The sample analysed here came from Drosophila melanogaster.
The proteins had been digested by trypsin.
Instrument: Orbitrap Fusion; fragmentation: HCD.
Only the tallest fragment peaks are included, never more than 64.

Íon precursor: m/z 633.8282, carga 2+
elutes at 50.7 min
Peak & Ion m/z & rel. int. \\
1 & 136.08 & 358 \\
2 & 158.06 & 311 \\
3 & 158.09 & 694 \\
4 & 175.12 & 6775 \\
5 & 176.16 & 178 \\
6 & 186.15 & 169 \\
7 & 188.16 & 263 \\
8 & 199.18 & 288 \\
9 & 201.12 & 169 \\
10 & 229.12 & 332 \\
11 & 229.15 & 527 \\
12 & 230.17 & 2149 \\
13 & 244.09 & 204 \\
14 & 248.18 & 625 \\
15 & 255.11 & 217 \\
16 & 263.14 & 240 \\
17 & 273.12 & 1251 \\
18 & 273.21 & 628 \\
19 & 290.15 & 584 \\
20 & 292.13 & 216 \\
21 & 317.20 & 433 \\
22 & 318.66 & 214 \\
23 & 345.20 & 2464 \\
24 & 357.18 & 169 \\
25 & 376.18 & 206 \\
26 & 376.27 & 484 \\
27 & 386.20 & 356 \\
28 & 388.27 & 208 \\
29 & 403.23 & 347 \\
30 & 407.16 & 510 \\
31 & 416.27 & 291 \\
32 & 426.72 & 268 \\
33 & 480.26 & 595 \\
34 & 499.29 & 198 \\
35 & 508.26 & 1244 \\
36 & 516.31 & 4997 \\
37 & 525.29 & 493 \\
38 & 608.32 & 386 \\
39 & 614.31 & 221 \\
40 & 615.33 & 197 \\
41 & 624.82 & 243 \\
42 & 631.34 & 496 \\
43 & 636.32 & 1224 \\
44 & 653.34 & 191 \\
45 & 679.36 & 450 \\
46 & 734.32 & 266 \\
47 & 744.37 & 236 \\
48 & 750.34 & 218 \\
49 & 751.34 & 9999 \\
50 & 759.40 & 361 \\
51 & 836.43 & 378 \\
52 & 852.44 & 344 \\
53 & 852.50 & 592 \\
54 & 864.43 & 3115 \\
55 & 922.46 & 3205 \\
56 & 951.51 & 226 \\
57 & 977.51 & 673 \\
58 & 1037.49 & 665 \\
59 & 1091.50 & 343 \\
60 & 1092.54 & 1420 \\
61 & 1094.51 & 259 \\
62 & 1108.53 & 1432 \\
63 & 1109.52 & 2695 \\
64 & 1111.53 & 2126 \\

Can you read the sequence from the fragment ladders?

For precursor m/z 633.8282 and charge 2+: neutral mass 1265.642 Da.

Start at 19.018 (water plus a proton) and follow the y series from the C-terminus:
y1 175.12: +156.10 = R
y2 290.15: +115.03 = D
y3 403.23: +113.08 = L/I
y4 516.31: +113.08 = L/I
y5 631.34: +115.03 = D
y6 759.40: +128.06 = Q
y7 922.46: +163.06 = Y
What is left from the last y ion to MH+: 344.19 = D with the terminal +229.16

The b ladder begins at 1.007 (a proton) and is read from the N-terminus:
b1 345.20: +344.19 = D with the terminal +229.16
b2 508.26: +163.06 = Y
b3 636.32: +128.06 = Q
b4 751.34: +115.02 = D
b5 864.43: +113.09 = L/I
b6 977.51: +113.08 = L/I
b7 1092.54: +115.03 = D
From: last b ion; to: whole peptide (MH+ - H2O); difference: 156.10 = R

The matched peptide is [+229.1629]-DYQDLIDR, calculated mass 1265.645 Da. These steps cannot tell L from I.

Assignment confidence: 0.99
Assigned peaks:
751.34 → b4
175.12 → y1
516.31 → y4
922.46 → y7
864.43 → b5
345.20 → b1
230.17 → whole tag
1092.54 → b7
273.12 → y2-NH3
508.26 → b2
636.32 → b3
158.09 → y1-NH3
977.51 → b6
480.26 → a2
290.15 → y2
407.16 → internal YQD
631.34 → y5
317.20 → a1
608.32 → a3
836.43 → a5
759.40 → y6
136.08 → imm Y
386.20 → y3-NH3
403.23 → y3
229.12 → internal DL
734.32 → b4-NH3
624.82 → p-H2O 2+
614.31 → y5-NH3
292.13 → internal YQ
244.09 → internal QD
499.29 → y4-NH3
201.12 → internal DL-CO
357.18 → internal QDL